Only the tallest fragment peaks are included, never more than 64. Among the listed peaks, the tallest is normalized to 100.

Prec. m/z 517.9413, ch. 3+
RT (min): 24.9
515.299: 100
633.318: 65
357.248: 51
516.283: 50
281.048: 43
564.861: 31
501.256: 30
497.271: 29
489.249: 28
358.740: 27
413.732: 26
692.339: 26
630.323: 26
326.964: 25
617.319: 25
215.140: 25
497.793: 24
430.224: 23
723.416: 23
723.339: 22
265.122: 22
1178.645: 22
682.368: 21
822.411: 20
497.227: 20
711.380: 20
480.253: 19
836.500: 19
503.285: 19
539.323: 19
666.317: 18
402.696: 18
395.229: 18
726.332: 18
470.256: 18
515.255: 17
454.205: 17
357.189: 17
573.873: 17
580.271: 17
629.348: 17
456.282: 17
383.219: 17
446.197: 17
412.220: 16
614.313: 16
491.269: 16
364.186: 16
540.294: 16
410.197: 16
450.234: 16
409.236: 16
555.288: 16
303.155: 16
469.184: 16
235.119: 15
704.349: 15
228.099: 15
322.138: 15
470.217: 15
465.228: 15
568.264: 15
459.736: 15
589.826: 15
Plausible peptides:
1. STGQVDQLTHQPIK [0.90]
Molecular formula: C66H110N20O23 | Theoretical neutral mass: 1550.8053 Da | Matched intensity: 12% | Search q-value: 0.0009 | Order taken from the database: S1-T2, G3-Q4, D6-Q7, T9-Q11, P12-K14
Peaks accounted for: 228.10 (b3-H2O), 357.25 (y3), 540.29 (y9²⁺), 589.83 (y10²⁺), 682.37 (y12²⁺), 723.42 (y6), 836.50 (y7), 1178.65 (y10)

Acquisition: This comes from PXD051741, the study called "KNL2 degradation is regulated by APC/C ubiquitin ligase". Organism(s): Arabidopsis thaliana. Sample details: extract: IgG bead affinity purification, in-gel tryptic digest. The digesting enzyme was trypsin. Recorded on maXis.